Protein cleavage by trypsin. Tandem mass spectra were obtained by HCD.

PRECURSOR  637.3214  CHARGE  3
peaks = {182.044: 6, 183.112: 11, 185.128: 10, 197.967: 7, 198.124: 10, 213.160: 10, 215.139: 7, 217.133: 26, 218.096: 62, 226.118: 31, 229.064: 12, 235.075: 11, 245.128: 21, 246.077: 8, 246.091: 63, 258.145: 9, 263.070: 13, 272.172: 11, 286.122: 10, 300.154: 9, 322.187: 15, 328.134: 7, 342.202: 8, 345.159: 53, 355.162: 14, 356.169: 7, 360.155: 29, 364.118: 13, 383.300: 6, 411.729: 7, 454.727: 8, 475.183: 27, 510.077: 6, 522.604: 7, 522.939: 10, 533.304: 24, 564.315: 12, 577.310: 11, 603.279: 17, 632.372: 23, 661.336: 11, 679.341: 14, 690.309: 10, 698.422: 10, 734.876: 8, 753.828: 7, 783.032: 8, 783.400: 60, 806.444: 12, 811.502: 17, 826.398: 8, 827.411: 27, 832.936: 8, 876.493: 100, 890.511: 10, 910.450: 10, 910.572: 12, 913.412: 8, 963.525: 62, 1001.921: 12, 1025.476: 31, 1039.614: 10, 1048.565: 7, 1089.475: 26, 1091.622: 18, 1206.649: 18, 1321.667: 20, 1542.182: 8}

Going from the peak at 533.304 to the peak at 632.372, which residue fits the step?
Observed difference: 99.068. Matching residue: valine (V). Residue mass: 99.068.

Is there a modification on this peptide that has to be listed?
The answer is no.

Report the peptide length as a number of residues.
17 residues long.

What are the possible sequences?
NMVPFDDKSPFVTSGIR
Estimated confidence: 99%

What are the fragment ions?
217.133 = internal PF-CO | 218.096 = a2 | 229.064 = b2-NH3 | 245.128 = internal PF | 246.091 = b2 | 258.145 = internal SGI | 328.134 = b3-NH3 | 345.159 = b3 | 360.155 = internal PFD | 475.183 = internal PFDD | 522.604 = y14 3+ | 522.939 = y14 3+ M+1 | 533.304 = y5 | 603.279 = internal PFDDK | 632.372 = y6 | 661.336 = y12 2+ | 690.309 = internal PFDDKS | 734.876 = y13 2+ | 783.400 = y14 2+ | 832.936 = y15 2+ | 876.493 = y8 | 963.525 = y9 | 1091.622 = y10 | 1206.649 = y11 | 1321.667 = y12